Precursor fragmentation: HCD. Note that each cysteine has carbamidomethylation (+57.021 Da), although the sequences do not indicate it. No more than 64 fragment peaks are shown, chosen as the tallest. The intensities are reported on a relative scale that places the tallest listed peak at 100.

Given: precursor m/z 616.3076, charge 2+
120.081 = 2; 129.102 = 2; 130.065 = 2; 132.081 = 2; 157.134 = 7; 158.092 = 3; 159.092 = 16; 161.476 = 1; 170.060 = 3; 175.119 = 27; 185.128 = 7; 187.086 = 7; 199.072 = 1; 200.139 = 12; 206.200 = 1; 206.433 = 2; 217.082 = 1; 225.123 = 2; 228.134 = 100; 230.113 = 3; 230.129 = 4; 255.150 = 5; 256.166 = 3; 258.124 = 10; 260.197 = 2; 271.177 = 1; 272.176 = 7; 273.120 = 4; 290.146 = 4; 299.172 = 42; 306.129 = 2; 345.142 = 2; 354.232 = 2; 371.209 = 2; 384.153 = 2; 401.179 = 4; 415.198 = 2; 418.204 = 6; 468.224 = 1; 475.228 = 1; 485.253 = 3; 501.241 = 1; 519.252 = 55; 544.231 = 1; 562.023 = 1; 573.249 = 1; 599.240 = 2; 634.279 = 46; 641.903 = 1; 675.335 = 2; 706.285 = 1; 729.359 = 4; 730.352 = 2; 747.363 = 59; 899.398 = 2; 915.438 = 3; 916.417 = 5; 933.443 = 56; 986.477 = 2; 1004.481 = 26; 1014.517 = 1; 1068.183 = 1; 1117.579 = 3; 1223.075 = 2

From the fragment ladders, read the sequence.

Precursor m/z 616.3076 at 2+ works out to 1230.601 Da neutral mass.

y series, reading in from the C-terminus, initial value water plus a proton (19.018):
y1 175.119: +156.101 = R
y2 290.146: +115.027 = D
y3 418.204: +128.058 = Q
y4 519.252: +101.048 = T
y5 634.279: +115.027 = D
y6 747.363: +113.084 = L/I
y7 933.443: +186.080 = W
y8 1004.481: +71.038 = A
Gap between the last y ion and the whole peptide (MH+): 227.13 = a gap consistent with A + R, or L/I + N, or Q + V

b series, read from the N-terminus, beginning at a proton (1.007):
b2 228.134: +227.127 = a gap consistent with A + R, or L/I + N, or Q + V
b3 299.172: +71.038 = A
b4 485.253: +186.081 = W

That gives [227.127]AWLDTQDR; these steps do not settle the rest. I and L are not distinguished.

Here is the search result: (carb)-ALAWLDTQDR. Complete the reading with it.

227.127 = (carb)-AL (calculated 227.127)
The whole peptide comes to 1230.599 Da, against 1230.601 measured.

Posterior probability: 0.99
Fragment annotation: internal LA-28 at 157.134; y1-17 at 158.092; imm. W at 159.092; y1 at 175.119; internal LA at 185.128; internal DT-18 at 199.072; a2 at 200.139; internal DT at 217.082; b2 at 228.134; internal TQ at 230.113; internal AW-28 at 230.129; internal AW at 258.124; a3 at 271.177; y2-17 at 273.120; y2 at 290.146; b3 at 299.172; internal DTQ at 345.142; internal LAW at 371.209; y3-17 at 401.179; internal WLD at 415.198; y3 at 418.204; b4 at 485.253; y4-18 at 501.241; y4 at 519.252; y5 at 634.279; y6-18 at 729.359; y6 at 747.363; y7-18 at 915.438; y7-17 at 916.417; y7 at 933.443; y8-18 at 986.477; y8 at 1004.481